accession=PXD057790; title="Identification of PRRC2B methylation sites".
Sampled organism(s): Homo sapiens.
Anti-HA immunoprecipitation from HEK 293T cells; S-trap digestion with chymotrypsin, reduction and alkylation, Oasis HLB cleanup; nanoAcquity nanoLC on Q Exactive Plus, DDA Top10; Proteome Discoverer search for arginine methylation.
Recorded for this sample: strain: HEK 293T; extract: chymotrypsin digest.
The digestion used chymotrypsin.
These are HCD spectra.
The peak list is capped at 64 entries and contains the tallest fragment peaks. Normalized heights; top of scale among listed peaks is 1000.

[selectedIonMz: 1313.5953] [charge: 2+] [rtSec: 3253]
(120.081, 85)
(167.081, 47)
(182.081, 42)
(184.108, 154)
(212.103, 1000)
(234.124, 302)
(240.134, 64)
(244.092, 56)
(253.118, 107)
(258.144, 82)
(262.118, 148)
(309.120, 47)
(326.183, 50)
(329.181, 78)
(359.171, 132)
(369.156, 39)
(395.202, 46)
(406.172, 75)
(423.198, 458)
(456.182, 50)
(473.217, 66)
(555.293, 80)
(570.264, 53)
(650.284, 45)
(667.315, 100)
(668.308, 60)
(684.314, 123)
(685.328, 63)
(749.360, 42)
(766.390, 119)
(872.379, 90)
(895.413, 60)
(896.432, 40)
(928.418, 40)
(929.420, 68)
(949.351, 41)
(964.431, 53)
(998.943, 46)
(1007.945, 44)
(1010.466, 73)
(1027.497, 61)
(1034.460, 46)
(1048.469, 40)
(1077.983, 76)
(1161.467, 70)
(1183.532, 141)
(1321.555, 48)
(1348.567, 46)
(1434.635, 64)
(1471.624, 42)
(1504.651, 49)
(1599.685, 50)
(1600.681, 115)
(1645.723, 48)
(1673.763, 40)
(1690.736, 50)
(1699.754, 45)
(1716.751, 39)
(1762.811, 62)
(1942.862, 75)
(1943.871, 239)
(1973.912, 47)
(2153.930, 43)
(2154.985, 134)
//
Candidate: NFPNPNPFVEDDMDKNEIASVAY
ID confidence: 90%
Mods: none | Protein's organism: Homo sapiens | Order not shown by the fragments: N1-F2, P7-F8, E10-V21
Peaks accounted for:
imm. F: 120.081
y_1: 182.081
a_2: 234.124
int. ASV-H2O: 240.134
y_2: 253.118
int. ASV: 258.144
b_2: 262.118
int. ASVA: 329.181
b_3: 359.171
int. PNPN: 423.198
b_4-NH3: 456.182
b_4: 473.217
int. PNPFV: 555.293
b_5: 570.264
int. PNPNPF: 667.315
b_6: 684.314
b_15-NH3²⁺: 872.379
b_8: 928.418
b_9-NH3: 1010.466
b_9: 1027.497
y_14: 1599.685
y_17: 1942.862
y_19: 2153.930